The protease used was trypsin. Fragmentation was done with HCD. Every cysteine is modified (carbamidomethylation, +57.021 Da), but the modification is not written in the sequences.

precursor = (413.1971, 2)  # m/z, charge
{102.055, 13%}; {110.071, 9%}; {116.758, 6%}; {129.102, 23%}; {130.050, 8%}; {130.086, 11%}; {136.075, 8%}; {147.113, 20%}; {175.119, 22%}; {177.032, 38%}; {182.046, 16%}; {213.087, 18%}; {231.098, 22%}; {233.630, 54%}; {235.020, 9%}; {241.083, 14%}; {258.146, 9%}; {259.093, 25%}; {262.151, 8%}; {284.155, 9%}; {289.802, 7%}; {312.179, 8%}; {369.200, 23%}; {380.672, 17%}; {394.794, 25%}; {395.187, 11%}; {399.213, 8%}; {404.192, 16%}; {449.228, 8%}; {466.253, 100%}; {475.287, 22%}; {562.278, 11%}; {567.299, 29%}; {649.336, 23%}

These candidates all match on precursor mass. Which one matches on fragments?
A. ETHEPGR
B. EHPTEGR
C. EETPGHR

EETPGHR, candidate C.

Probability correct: 0.99
Peak labels: {"y1": 175.119, "y2": 312.179, "y3": 369.200, "y4": 466.253, "y4++": 233.630, "y5": 567.299, "y5++": 284.155, "b2": 259.093, "y4-NH3": 449.228, "b2-H2O": 241.083, "a1": 102.055, "a2": 231.098, "precursor-H2O++": 404.192, "immonium H": 110.071}